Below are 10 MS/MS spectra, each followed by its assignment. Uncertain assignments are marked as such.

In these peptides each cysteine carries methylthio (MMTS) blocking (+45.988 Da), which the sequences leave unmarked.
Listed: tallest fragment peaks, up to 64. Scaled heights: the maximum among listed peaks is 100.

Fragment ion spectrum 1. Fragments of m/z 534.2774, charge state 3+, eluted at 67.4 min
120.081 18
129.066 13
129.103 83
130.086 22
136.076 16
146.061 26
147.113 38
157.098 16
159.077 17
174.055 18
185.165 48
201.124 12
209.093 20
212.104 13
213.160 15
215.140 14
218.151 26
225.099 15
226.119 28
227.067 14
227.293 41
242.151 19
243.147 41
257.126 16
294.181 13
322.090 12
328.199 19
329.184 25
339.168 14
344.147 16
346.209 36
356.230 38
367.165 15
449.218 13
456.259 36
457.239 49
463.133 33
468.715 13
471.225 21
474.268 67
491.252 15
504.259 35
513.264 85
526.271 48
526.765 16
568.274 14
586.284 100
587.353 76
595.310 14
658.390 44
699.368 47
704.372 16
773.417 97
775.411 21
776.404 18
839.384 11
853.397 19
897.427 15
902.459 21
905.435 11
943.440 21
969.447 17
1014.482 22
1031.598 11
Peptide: no confident match

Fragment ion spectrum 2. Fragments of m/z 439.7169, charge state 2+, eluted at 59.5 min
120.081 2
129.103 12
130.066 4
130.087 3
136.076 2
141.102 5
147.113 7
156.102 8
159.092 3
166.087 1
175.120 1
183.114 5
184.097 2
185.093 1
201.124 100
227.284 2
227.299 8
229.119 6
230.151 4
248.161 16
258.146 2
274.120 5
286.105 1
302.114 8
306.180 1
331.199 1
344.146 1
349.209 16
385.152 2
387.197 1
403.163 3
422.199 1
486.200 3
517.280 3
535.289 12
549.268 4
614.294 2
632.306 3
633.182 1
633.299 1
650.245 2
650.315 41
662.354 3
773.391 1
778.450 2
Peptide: DIDWTTK
Estimated probability: 90%
Precursor error: +1.3 ppm; Share of listed intensity explained: 79%; Backbone bonds with an ion: 5 of 6
Annotation: 147.113 -> y1 | 248.161 -> y2 | 349.209 -> y3 | 535.289 -> y4 | 650.315 -> y5 | 229.119 -> b2 | 344.146 -> b3 | 129.103 -> y1-H2O | 130.087 -> y1-NH3 | 230.151 -> y2-H2O | 331.199 -> y3-H2O | 517.280 -> y4-H2O | 632.306 -> y5-H2O | 201.124 -> a2 | 274.120 -> int. DW-CO | 302.114 -> int. DW | 385.152 -> int. DWT-H2O | 403.163 -> int. DWT | 159.092 -> immonium W

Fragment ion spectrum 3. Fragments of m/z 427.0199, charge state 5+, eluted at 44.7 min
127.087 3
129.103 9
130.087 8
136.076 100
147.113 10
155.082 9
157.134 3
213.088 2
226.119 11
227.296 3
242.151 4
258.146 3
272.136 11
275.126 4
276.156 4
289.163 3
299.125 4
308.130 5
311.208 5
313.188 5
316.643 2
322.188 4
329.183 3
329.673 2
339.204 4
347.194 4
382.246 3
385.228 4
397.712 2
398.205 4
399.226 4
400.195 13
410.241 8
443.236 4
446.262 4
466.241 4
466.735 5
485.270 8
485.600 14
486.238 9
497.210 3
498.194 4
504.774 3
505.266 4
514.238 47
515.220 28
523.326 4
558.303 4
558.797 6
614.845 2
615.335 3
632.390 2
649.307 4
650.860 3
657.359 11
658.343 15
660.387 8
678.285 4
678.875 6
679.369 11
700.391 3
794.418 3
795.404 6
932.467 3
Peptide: unidentified

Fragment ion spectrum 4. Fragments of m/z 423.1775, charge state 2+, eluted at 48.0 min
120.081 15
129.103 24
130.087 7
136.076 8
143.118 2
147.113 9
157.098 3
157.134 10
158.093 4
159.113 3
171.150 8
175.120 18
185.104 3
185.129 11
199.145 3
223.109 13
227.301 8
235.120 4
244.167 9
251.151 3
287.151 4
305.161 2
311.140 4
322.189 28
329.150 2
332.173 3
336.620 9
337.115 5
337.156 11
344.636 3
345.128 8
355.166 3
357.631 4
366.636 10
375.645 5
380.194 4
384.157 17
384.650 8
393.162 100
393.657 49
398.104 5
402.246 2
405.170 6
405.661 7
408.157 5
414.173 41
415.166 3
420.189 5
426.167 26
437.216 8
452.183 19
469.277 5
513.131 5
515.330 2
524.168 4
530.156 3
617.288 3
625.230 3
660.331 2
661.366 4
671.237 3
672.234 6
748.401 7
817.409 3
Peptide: M(ox)SSSDFR
Estimated probability: 25%
Annotation: 175.120 -> y1 | 322.189 -> y2 | 437.216 -> y3 | 524.168 -> b5 | 671.237 -> b6 | 158.093 -> y1-NH3 | 305.161 -> y2-NH3 | 420.189 -> y3-NH3 | 414.173 -> parent-H2O^2+ | 120.081 -> immonium F

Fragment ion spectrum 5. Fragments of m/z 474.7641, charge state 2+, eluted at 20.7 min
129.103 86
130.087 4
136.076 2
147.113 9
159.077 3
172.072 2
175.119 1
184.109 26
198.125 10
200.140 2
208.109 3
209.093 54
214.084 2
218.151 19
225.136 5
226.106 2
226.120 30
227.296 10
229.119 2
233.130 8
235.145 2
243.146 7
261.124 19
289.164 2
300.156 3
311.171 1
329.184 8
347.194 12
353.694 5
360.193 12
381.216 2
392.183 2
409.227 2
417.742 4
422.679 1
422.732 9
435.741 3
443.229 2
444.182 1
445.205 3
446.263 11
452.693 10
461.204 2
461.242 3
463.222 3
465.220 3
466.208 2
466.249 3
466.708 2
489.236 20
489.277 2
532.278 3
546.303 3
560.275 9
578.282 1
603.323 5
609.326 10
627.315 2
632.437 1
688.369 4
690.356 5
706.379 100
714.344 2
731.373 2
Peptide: NKPYVEAK
Estimated probability: 90%
Precursor error: +6.3 ppm; Share of listed intensity explained: 69%; Backbone bonds with an ion: 7 of 7
Annotation: 147.113 -> y1 | 218.151 -> y2 | 347.194 -> y3 | 446.263 -> y4 | 609.326 -> y5 | 706.379 -> y6 | 353.694 -> y6^2+ | 417.742 -> y7^2+ | 243.146 -> b2 | 731.373 -> b6 | 129.103 -> y1-H2O | 130.087 -> y1-NH3 | 200.140 -> y2-H2O | 329.184 -> y3-H2O | 688.369 -> y6-H2O | 409.227 -> y7-NH3^2+ | 225.136 -> b2-H2O | 226.120 -> b2-NH3 | 714.344 -> b6-NH3 | 466.249 -> parent-NH3^2+ | 229.119 -> int. VE | 233.130 -> int. PY-CO | 261.124 -> int. PY | 300.156 -> int. VEA | 360.193 -> int. PYV | 392.183 -> int. YVE | 463.222 -> int. YVEA | 489.236 -> int. PYVE | 560.275 -> int. PYVEA | 136.076 -> immonium Y

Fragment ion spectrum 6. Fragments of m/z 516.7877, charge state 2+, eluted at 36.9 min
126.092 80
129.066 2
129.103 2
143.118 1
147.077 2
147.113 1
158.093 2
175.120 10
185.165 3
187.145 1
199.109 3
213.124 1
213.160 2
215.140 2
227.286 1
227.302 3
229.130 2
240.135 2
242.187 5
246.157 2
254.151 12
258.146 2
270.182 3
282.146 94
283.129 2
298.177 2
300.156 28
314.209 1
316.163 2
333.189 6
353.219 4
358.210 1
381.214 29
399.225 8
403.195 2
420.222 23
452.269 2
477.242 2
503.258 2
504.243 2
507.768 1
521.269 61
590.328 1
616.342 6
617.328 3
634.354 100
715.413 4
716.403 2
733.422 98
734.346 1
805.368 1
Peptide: not identified

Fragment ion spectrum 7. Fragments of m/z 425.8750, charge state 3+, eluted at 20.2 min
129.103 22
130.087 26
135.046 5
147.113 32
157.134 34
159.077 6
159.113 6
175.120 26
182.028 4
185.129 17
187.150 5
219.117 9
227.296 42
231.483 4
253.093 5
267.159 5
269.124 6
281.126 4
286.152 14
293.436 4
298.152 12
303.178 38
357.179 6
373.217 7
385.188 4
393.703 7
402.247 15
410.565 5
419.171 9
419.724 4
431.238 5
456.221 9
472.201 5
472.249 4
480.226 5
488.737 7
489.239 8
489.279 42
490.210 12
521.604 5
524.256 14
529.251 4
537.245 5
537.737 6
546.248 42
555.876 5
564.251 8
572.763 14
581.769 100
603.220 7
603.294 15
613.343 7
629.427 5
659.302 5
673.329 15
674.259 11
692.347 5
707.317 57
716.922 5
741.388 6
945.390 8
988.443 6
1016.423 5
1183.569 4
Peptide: no confident match

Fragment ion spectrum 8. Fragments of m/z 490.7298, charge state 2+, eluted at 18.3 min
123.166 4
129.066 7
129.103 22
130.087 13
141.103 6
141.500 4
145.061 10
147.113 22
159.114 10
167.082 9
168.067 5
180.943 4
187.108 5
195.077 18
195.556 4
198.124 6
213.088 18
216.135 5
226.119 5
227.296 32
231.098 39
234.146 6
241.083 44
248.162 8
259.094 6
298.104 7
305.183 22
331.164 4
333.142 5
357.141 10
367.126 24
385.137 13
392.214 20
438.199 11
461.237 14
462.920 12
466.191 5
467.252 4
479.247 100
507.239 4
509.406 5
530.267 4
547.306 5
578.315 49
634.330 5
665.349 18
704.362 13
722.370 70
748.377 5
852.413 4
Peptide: ESATAESASK
Estimated probability: 50%
Also possible: STAVDDSASK 30%
Annotation, taking the likeliest candidate: 147.113 -> y1 | 234.146 -> y2 | 305.183 -> y3 | 392.214 -> y4 | 129.103 -> y1-H2O | 130.087 -> y1-NH3 | 216.135 -> y2-H2O

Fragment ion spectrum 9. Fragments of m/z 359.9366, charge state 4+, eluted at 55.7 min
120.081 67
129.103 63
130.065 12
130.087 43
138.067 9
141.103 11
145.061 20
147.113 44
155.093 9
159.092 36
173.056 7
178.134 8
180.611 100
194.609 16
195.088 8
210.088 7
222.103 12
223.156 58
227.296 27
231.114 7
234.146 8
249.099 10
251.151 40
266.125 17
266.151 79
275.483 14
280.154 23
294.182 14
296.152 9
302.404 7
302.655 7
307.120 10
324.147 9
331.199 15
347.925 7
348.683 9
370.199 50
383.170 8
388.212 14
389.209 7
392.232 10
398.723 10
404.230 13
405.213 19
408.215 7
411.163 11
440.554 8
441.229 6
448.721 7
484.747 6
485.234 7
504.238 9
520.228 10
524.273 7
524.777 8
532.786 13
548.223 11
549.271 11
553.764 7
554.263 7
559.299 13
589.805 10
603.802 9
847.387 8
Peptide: no confident match

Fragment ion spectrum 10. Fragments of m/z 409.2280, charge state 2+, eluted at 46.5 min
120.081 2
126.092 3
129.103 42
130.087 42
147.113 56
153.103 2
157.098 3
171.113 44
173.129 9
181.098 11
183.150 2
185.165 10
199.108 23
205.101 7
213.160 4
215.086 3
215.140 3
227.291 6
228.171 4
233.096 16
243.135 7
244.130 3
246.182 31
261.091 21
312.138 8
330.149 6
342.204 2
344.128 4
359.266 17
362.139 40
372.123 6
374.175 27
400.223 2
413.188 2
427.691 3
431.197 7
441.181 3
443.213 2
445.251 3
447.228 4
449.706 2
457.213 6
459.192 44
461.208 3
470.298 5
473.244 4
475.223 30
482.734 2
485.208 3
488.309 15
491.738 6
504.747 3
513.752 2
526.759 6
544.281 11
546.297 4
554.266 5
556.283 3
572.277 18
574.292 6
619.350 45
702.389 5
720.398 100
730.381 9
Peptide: PTMELVK
Estimated probability: 90%
Precursor error: -0.1 ppm; Share of listed intensity explained: 87%; Backbone bonds with an ion: 6 of 6
Annotation: 147.113 -> y1 | 246.182 -> y2 | 359.266 -> y3 | 488.309 -> y4 | 619.350 -> y5 | 720.398 -> y6 | 199.108 -> b2 | 330.149 -> b3 | 459.192 -> b4 | 572.277 -> b5 | 129.103 -> y1-H2O | 130.087 -> y1-NH3 | 228.171 -> y2-H2O | 470.298 -> y4-H2O | 702.389 -> y6-H2O | 181.098 -> b2-H2O | 312.138 -> b3-H2O | 441.181 -> b4-H2O | 554.266 -> b5-H2O | 171.113 -> a2 | 431.197 -> a4 | 544.281 -> a5 | 400.223 -> parent-H2O^2+ | 185.165 -> int. LV-CO | 205.101 -> int. TM-CO | 213.160 -> int. LV | 215.086 -> int. TM-H2O | 215.140 -> int. EL-CO | 233.096 -> int. TM | 243.135 -> int. EL | 261.091 -> int. ME | 342.204 -> int. ELV | 344.128 -> int. TME-H2O | 362.139 -> int. TME | 374.175 -> int. MEL | 473.244 -> int. MELV | 475.223 -> int. TMEL

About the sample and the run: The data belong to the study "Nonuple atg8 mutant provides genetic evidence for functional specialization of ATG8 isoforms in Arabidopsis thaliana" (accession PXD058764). Sample organism: Arabidopsis thaliana. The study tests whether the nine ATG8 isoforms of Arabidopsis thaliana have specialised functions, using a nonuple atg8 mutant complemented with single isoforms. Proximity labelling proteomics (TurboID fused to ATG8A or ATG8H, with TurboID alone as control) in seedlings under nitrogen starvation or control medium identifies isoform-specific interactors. Protease used: trypsin. Acquired on Orbitrap Exploris 480 with HCD.